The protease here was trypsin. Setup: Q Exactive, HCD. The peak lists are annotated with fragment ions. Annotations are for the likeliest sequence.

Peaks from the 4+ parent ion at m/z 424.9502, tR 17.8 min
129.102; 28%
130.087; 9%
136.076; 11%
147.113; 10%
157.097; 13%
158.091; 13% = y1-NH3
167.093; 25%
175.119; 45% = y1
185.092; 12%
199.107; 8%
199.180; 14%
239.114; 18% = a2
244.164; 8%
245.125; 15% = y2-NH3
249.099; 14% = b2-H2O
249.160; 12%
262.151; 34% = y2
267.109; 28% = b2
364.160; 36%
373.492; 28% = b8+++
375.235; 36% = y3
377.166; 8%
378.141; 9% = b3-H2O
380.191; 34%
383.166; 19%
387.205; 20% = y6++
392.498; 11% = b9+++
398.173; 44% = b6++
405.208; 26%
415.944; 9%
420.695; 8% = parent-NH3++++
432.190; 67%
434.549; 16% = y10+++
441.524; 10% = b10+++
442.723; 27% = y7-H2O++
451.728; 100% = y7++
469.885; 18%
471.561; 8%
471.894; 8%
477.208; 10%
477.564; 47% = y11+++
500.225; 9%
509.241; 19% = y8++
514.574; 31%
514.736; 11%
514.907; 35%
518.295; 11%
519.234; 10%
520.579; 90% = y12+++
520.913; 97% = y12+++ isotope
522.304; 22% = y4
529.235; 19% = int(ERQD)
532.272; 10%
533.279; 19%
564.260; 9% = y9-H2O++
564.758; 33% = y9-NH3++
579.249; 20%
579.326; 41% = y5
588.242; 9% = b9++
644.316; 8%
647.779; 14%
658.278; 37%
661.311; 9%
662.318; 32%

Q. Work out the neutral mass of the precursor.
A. Take the m/z, subtract 1.00728, multiply what remains by 4, and you get 1695.772 Da.

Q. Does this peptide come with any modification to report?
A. Yes. Modification entry: carbamidomethylation on H8.

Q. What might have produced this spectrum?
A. HEERQDEH[+57.0215]GFISR
Estimated probability: 0.90
Not ruled out: none

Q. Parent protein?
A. Alpha-crystallin B chain (CRYAB, P02511), residues 104 to 116.

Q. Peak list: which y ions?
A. y1, y2, y3, y4, y5, y6, y7, y8, y10, y11 and y12.

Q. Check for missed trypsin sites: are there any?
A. 1, C-terminal to R4.

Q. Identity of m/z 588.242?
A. Identity of m/z 588.242: b9++ - the first 9 residues (HEERQDEHG), charge 2+.